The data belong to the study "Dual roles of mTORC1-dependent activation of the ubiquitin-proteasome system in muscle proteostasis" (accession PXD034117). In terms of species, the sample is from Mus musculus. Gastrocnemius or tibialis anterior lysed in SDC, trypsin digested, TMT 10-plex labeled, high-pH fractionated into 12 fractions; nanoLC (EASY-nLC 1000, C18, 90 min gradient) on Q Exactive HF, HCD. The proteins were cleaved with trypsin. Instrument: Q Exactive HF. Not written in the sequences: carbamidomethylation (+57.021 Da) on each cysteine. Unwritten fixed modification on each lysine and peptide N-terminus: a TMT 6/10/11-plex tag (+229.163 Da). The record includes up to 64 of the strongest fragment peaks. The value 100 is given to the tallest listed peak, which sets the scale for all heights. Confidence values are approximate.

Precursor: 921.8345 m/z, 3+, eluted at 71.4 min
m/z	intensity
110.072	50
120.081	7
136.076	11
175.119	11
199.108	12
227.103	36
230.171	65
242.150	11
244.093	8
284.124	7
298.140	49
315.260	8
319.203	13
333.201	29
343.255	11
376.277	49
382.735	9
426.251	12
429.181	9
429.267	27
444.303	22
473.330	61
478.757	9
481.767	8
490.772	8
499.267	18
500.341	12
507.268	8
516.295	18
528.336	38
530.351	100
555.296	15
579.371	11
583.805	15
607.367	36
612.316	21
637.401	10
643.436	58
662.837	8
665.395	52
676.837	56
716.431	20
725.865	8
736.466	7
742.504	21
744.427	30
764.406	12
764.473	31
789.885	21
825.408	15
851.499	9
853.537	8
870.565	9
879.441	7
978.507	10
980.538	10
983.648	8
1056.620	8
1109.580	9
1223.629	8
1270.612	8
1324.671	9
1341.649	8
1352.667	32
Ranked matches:
1. AQVHVSEEGGEPEAMLQVLGPK: confident
Modified residues: only the fixed ones
Molecular formula: C115[13C]8H201N29[15N]2O38S
Monoisotopic mass: 2762.4679 Da
Mass error: +5.0 ppm
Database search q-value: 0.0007
Measured neutral mass: 2762.482 Da
Identified fragments:
H immonium 110.072
EP-CO internal 199.108
EP internal 227.103
whole tag 230.171
LQ internal 242.150
EGG internal 244.093
GEP internal 284.124
PEA internal 298.140
b4++ 333.201
y1 376.277
b5++ 382.735
b6++ 426.251
PEAM internal 429.181
b2 429.267
y2 473.330
b7-H2O++ 481.767
b7++ 490.772
a3 500.341
b3 528.336
y3 530.351
b8++ 555.296
b9++ 583.805
b10++ 612.316
a4 637.401
y4 643.436
b4 665.395
b11++ 676.837
y5 742.504
b13++ 789.885
b14++ 825.408
b6 851.499
y6-NH3 853.537
y6 870.565
b7 980.538
y7 983.648
b8 1109.580
b10 1223.629
a11 1324.671
b11 1352.667